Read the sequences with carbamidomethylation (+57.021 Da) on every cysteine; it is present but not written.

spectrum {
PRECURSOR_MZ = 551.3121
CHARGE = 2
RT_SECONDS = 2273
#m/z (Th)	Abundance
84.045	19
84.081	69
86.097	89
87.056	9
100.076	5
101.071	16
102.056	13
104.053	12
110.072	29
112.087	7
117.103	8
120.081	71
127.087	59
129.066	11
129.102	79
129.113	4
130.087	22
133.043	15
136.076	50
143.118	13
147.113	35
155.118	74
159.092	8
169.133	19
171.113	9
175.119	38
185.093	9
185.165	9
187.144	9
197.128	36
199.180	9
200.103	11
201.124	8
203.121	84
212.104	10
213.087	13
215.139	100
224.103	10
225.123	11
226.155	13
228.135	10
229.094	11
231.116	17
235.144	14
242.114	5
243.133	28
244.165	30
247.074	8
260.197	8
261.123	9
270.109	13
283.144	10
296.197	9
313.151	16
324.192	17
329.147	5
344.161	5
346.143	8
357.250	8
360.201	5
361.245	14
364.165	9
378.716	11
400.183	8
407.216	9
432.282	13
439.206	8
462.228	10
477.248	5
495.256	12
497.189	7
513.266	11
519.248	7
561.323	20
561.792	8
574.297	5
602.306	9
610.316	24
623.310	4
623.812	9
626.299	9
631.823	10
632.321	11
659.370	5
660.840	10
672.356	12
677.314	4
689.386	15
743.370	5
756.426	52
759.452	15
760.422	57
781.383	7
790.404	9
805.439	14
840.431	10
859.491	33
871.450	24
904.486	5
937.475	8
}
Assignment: EIVAQEATLK - very strong, 99%
Modifications: none | Mass error: +1.7 ppm | Explained intensity: 37% | Bonds covered: 8 of 9 | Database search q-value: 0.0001 | Taxon: Dreissena polymorpha
Matched peaks: 147.113 -> y1 +K, 260.197 -> y2 +L, 361.245 -> y3 +T, 432.282 -> y4 +A, 561.323 -> y5 +E, 689.386 -> y6 +Q, 760.422 -> y7 +A, 859.491 -> y8 +V, 243.133 -> b2 +EI, 129.102 -> y1-H2O, 130.087 -> y1-NH3, 672.356 -> y6-NH3, 225.123 -> b2-H2O, 324.192 -> b3-H2O, 102.056 -> a1, 215.139 -> a2, 329.147 -> int(AQE), 400.183 -> int(AQEA), 84.045 -> immonium E-H2O, 84.081 -> immonium K-NH3, 86.097 -> immonium L/I, 101.071 -> immonium Q

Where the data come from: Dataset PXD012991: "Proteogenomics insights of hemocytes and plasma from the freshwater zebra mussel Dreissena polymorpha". The sample is from Dreissena polymorpha. The peptides result from digestion with trypsin. Note that the instrument was Q Exactive.